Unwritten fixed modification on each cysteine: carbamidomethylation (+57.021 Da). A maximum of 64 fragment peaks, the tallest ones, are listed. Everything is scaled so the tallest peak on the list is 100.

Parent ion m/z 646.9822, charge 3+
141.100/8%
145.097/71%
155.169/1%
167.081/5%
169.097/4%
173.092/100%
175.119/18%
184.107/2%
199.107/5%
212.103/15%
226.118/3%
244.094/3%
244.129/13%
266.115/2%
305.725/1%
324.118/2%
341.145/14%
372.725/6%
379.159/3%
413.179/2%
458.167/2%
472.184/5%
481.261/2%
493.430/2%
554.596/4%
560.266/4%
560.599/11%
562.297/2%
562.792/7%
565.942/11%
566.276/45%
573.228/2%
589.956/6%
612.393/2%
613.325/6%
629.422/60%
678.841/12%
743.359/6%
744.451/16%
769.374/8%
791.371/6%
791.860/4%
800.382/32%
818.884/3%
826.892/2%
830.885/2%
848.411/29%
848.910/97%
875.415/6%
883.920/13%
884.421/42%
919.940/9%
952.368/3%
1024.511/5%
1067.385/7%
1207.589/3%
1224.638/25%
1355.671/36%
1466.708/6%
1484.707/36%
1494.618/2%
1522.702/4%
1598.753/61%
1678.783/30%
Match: TAAPNEMTYTDDKGIRR
Reliability: 0.99
Chemical formula: C80H131N25O29S
Backbone bonds with an ion: 10 of 16
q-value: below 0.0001
Neutral mass: 1937.925 Da
Order not fixed by the main ion series: T1-A2, Y9-D11, K13-R16
Marked peaks: a2 (145.097) | int. AP (169.097) | b2 (173.092) | y1 (175.119) | int. PN-CO (184.107) | int. PN (212.103) | b3-H2O (226.118) | int. NE (244.094) | b3 (244.129) | int. PNE (341.145) | y6++ (372.725) | int. PNEM (472.184) | y9++ (562.297) | y14+++ (565.942) | y5-NH3 (612.393) | y5 (629.422) | y6 (744.451) | y13-NH3++ (791.371) | y14++ (848.411) | y15-NH3++ (875.415) | y15++ (883.920) | y10-NH3 (1207.589) | y10 (1224.638) | y11 (1355.671) | y12-H2O (1466.708) | y12 (1484.707) | y13 (1598.753) | y14-NH3 (1678.783)

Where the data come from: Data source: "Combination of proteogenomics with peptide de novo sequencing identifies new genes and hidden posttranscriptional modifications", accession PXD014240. The origin of the sample is Sordaria macrospora. Peptides were produced with trypsin as the protease.